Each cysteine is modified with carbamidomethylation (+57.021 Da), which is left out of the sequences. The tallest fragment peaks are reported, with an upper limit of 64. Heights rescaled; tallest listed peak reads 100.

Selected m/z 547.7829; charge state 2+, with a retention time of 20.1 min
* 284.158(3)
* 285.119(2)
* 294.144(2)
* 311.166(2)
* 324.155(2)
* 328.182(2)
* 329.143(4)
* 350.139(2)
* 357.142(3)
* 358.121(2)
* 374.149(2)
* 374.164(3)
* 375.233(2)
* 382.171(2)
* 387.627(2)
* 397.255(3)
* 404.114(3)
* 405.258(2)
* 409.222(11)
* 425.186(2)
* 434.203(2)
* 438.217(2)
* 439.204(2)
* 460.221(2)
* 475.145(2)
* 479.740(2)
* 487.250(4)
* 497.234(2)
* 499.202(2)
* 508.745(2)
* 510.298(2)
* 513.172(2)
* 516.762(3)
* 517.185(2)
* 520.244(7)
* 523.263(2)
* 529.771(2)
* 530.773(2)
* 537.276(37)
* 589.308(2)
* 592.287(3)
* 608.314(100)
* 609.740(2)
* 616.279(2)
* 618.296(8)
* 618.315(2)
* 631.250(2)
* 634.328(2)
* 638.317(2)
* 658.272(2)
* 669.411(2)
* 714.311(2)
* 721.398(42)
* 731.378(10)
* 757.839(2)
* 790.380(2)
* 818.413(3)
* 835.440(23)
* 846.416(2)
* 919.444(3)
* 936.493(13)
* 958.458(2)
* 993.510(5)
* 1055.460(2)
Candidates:
#1 TGTNIAQAYR (confidence 99%)
Mods: none
Molecular formula: C46H75N15O16
Calculated monoisotopic mass: 1093.5516 Da
Mass error: -0.3 ppm
Cleavages seen: 7 of 9
Residues the ladder does not order: A8-R10
Fragment annotation: y5+ 608.314; y6+ 721.398; y4+ 537.276; y7+ 835.440; y8+ 936.493; y3+ 409.222; y9+ 993.510; b5+ 487.250; y7-NH3+ 818.413; b4-NH3+ 357.142; b4+ 374.164; int AQAY 434.203

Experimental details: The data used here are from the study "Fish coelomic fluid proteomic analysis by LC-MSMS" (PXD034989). The peptides come from proteins digested with trypsin. The measurements were made on timsTOF Pro.